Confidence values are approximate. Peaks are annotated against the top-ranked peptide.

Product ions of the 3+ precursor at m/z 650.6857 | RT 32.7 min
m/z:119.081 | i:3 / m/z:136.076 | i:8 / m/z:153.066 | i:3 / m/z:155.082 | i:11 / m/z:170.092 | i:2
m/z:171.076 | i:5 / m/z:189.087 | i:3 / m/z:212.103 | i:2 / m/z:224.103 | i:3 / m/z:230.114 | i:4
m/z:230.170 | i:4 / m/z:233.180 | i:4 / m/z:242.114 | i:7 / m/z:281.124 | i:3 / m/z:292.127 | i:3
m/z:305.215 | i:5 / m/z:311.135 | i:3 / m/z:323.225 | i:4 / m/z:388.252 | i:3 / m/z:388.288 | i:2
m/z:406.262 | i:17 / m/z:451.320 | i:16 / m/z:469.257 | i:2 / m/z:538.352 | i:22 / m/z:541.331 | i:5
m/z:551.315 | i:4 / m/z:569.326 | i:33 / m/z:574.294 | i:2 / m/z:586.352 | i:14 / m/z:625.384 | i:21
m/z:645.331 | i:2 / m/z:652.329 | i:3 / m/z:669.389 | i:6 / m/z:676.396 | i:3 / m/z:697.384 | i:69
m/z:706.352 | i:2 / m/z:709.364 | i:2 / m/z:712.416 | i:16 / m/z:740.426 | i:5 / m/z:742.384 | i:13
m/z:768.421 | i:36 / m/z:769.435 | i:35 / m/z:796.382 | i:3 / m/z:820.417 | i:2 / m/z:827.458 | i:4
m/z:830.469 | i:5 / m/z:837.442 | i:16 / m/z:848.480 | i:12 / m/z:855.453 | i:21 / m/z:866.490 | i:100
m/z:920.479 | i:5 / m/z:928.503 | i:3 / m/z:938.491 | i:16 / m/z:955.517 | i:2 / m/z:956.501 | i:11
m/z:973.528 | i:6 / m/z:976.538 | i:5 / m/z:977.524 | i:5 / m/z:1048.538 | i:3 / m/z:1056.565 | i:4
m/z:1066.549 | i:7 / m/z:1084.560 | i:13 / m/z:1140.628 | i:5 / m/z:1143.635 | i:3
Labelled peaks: 451.320 is y1 +K(+304.21), 538.352 is y2 +S, 625.384 is y3 +S, 712.416 is y4 +S, 769.435 is y5 +G, 866.490 is y6 +P, 406.262 is b1 +(+304.21)-T, 569.326 is b2 +Y, 697.384 is b3 +Q, 768.421 is b4 +A, 855.453 is b5 +S, 956.501 is b6 +T, 1084.560 is b7 +Q, 848.480 is y6-H2O, 976.538 is y7-H2O, 977.524 is y7-NH3, 551.315 is b2-H2O, 837.442 is b5-H2O, 938.491 is b6-H2O, 1066.549 is b7-H2O, 541.331 is a2, 669.389 is a3, 740.426 is a4, 827.458 is a5, 928.503 is a6, 1056.565 is a7, 155.082 is int. PG, 171.076 is int. ST-H2O, 189.087 is int. ST, 212.103 is int. TQ-H2O, 224.103 is int. PGS-H2O, 230.114 is int. TQ, 242.114 is int. PGS, 292.127 is int. YQ, 136.076 is imm Y, 305.215 is whole tag
Matches:
* (+304.21)-TYQASTQPGSSSK(+304.21) | 0.99
PTMs: a TMTpro tag on the N-terminus and a TMTpro tag on K13
Formula: C71[13C]14H138N18[15N]4O29
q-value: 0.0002
Measured neutral mass: 1949.035 Da

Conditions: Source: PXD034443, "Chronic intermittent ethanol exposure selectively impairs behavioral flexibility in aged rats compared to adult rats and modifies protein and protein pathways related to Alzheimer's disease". The sample was sourced from Rattus norvegicus. Sample conditions: material: hippocampus; time: aged (70 weeks old at start); tmt mix: ethanol gavage and water gavage rats; fraction: 4. Digestion protease: trypsin. These spectra were measured on Q Exactive HF.